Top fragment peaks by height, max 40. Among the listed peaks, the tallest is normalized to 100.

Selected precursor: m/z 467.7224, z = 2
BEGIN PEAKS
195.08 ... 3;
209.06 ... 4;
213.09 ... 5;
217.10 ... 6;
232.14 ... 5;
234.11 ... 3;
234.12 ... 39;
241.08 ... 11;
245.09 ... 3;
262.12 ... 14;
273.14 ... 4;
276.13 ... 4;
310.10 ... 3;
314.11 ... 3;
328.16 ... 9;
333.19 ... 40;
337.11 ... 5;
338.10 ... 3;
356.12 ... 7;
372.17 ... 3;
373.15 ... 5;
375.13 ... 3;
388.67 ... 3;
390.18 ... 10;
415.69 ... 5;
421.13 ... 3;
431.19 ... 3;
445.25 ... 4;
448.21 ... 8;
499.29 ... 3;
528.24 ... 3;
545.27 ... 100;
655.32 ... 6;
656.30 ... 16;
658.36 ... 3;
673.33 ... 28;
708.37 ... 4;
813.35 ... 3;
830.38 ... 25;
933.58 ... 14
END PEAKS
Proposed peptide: NFQPDTGR
Assignment confidence: confident
Precursor mass error: -0.2 ppm; Backbone bonds with an ion: 5 of 7; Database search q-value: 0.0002
Matched peaks:
BEGIN PEAKS
195.08 ... 3 unknown;
209.06 ... 4 unknown;
213.09 ... 5 internal-PD;
217.10 ... 6 unknown;
232.14 ... 5 y2;
234.11 ... 3 unknown;
234.12 ... 39 a2;
241.08 ... 11 unknown;
245.09 ... 3 b2-NH3;
262.12 ... 14 b2;
273.14 ... 4 y5++;
276.13 ... 4 internal-FQ;
310.10 ... 3 unknown;
314.11 ... 3 unknown;
328.16 ... 9 y6-H2O++;
333.19 ... 40 y3;
337.11 ... 5 unknown;
338.10 ... 3 unknown;
356.12 ... 7 unknown;
372.17 ... 3 b3-H2O;
373.15 ... 5 b3-NH3;
375.13 ... 3 unknown;
388.67 ... 3 unknown;
390.18 ... 10 b3;
415.69 ... 5 unknown;
421.13 ... 3 unknown;
431.19 ... 3 y4-NH3;
445.25 ... 4 unknown;
448.21 ... 8 y4;
499.29 ... 3 unknown;
528.24 ... 3 y5-NH3;
545.27 ... 100 y5;
655.32 ... 6 y6-H2O;
656.30 ... 16 y6-NH3;
658.36 ... 3 unknown;
673.33 ... 28 y6;
708.37 ... 4 unknown;
813.35 ... 3 unknown;
830.38 ... 25 unknown;
933.58 ... 14 unknown
END PEAKS

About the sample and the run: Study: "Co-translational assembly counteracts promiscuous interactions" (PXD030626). Organism(s): Saccharomyces cerevisiae. The study asks whether structural motifs in yeast nucleoporins drive co-translational assembly of nuclear pore subcomplexes. Quantitative mass spectrometry of StrepII-tagged Nsp1 pull-downs compared complex composition between Nup57 wild-type and Nup57 mutant strains (alpha-beta domain deletion and CCS1 chimeras with Nup82). Proteins were cut into peptides with trypsin. For these measurements the instrument was Orbitrap Fusion Lumos. The peak lists were processed by MaxQuant, which moves fragments of known charge to their 1+ m/z.